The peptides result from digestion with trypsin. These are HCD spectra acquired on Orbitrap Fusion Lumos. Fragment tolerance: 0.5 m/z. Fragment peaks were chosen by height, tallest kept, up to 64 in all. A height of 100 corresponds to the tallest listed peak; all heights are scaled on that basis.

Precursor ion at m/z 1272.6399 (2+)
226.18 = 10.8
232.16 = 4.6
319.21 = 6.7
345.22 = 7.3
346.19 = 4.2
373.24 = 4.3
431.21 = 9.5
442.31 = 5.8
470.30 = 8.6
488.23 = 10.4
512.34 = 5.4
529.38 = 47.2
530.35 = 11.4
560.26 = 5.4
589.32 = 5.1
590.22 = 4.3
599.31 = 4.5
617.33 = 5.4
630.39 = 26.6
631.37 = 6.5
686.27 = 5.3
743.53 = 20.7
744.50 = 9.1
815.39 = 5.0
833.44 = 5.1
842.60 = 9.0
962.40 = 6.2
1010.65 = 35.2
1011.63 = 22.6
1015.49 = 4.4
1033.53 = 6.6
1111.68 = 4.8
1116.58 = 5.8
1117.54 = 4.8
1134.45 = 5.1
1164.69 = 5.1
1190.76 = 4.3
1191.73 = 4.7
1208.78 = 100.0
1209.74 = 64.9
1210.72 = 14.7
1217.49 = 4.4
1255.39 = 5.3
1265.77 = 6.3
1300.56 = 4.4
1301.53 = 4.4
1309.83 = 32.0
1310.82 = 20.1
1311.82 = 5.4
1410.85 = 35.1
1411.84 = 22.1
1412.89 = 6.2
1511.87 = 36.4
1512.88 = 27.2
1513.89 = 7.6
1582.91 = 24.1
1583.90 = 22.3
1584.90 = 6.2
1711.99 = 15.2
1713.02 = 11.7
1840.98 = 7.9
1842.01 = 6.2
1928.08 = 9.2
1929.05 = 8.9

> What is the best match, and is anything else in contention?
GPAFDESEEATTTPTPAVLTPLSGR
Assignment confidence: 0.99

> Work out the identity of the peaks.
232.16 y2 +GR, 319.21 y3 +S, 529.38 y5 +PL, 630.39 y6 +T, 743.53 y7 +L, 842.60 y8 +V, 1010.65 y10 +PA, 1111.68 y11 +T, 1208.78 y12 +P, 1309.83 y13 +T, 1410.85 y14 +T, 1511.87 y15 +T, 1582.91 y16 +A, 1711.99 y17 +E, 1840.98 y18 +E, 1928.08 y19 +S, 226.18 b3 +GPA, 373.24 b4 +F, 488.23 b5 +D, 617.33 b6 +E, 833.44 b8 +SE, 962.40 b9 +E, 1033.53 b10 +A, 1134.45 b11 +T, 512.34 y5-NH3, 1190.76 y12-H2O, 1191.73 y12-NH3, 470.30 b5-H2O, 599.31 b6-H2O, 686.27 b7-H2O, 815.39 b8-H2O, 1015.49 b10-H2O, 1116.58 b11-H2O, 1217.49 b12-H2O, 345.22 a4, 589.32 a6, 530.35 y5 M+1, 631.37 y6 M+1, 744.50 y7 M+1, 1011.63 y10 M+1, 1117.54 b11-H2O M+1, 1209.74 y12 M+1, 1310.82 y13 M+1, 1411.84 y14 M+1, 1512.88 y15 M+1, 1583.90 y16 M+1, 1713.02 y17 M+1, 1842.01 y18 M+1, 1929.05 y19 M+1

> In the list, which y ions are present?
y2, y3, y5, y6, y7, y8, y10, y11, y12, y13, y14, y15, y16, y17, y18 and y19.

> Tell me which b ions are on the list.
b3, b4, b5, b6, b8, b9, b10 and b11.